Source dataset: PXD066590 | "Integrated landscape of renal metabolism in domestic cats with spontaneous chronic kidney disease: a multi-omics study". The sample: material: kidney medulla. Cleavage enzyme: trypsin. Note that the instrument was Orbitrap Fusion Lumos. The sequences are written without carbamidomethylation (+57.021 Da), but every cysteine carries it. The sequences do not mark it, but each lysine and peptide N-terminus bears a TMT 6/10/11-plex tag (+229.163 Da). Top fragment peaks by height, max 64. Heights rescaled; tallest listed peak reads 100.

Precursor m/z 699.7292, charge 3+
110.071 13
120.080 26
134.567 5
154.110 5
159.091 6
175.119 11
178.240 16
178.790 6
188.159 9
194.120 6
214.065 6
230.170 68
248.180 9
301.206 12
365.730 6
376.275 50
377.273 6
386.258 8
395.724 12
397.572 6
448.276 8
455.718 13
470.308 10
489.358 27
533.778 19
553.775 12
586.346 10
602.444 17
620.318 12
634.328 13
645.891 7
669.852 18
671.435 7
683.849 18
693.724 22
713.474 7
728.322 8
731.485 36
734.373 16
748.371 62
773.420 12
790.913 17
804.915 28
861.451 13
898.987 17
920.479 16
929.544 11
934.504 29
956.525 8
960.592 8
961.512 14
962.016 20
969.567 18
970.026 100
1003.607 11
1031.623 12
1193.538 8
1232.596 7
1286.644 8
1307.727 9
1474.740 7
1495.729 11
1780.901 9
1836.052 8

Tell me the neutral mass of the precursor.
It is 2096.166 Da, since (m/z − 1.00728) × 3 gives that value.

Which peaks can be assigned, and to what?
376.275 = y1 +K | 489.358 = y2 +L | 602.444 = y3 +L | 731.485 = y4 +E | 1031.623 = y8 | 1307.727 = y10 +FE | 898.987 = y14²⁺ | 301.206 = b1 +A | 448.276 = b2 +F | 395.724 = b5²⁺ +GER | 533.778 = b7²⁺ +FE | 683.849 = b11²⁺ | 1495.729 = b12 +E | 748.371 = b12²⁺ | 804.915 = b13²⁺ +L | 861.451 = b14²⁺ +L | 713.474 = y4-H2O | 773.420 = b5-NH3 | 920.479 = b6-NH3 | 553.775 = b8-NH3²⁺ | 693.724 = prec-H2O³⁺ | 120.080 = immonium F | 230.170 = cleaved tag

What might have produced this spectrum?
AFGERFEGGSVELLK
Posterior probability: 0.99